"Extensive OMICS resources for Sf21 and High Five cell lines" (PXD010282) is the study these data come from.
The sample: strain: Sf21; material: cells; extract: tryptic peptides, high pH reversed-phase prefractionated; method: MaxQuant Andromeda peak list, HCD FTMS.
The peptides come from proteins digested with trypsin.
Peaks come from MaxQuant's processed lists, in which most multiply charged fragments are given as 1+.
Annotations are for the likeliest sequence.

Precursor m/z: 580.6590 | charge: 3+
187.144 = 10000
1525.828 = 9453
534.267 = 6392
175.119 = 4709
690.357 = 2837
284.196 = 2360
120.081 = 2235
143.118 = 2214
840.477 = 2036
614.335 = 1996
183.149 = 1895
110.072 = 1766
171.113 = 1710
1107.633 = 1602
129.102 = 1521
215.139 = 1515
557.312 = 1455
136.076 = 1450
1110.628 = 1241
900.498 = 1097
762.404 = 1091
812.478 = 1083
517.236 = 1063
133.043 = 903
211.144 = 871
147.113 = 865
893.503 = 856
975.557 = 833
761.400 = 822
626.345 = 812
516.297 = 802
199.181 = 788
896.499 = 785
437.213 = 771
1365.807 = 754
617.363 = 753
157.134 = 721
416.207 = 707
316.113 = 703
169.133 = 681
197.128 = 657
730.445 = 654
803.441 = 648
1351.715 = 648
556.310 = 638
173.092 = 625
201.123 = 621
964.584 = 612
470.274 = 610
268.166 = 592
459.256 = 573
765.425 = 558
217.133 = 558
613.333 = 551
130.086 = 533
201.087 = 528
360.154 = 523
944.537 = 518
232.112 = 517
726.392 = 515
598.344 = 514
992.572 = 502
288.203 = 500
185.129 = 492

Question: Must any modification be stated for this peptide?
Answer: Yes. To be listed: carbamidomethylation on C3.

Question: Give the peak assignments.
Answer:
175.119 → y1
437.213 → y3
534.267 → y4
690.357 → y6
803.441 → y7
900.498 → y8
1110.628 → y10
1365.807 → y12
1525.828 → y13
215.139 → b2
840.477 → b7
1107.633 → b10
517.236 → y4-17
197.128 → b2-18
187.144 → a2
812.478 → a7
143.118 → internal IG-28
171.113 → internal IG
183.149 → internal PL-28
211.144 → internal PL
268.166 → internal PIG
360.154 → internal PFD
416.207 → internal C[Carbamidomethyl]VR
120.081 → immonium F
133.043 → immonium C(cam)

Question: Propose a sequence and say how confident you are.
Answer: TIC[Carbamidomethyl]VRPLPIGVPFDR (99%)